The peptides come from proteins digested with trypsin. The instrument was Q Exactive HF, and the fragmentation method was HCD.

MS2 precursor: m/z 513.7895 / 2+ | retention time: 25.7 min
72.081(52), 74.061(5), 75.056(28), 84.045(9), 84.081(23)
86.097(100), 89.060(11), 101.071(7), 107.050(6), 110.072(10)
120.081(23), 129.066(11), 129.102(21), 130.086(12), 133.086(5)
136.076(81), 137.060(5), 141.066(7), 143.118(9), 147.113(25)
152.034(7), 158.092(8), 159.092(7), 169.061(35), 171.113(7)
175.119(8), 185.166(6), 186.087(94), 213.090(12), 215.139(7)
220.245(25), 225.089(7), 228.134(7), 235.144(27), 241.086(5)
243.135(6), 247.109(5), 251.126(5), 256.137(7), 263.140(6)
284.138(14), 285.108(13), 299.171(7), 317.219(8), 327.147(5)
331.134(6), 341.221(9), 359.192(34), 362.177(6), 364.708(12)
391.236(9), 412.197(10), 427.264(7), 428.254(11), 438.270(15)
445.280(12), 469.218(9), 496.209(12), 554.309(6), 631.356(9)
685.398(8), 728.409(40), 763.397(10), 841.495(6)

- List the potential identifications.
  GQLPWQGLK - 99%

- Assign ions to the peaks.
  147.11 y1; 317.22 y3; 445.28 y4; 631.36 y5; 728.41 y6; 364.71 y6^2; 841.50 y7; 186.09 b2; 299.17 b3; 129.10 y1-H2O; 130.09 y1-NH3; 427.26 y4-H2O; 428.25 y4-NH3; 169.06 b2-NH3; 158.09 a2; 412.20 internal-PWQ; 469.22 internal-PWQG; 84.05 Q-NH3 immonium; 84.08 K-NH3 immonium; 86.10 L/I immonium; 101.07 Q immonium; 159.09 W immonium

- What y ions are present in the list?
  y1, y3, y4, y5, y6 and y7.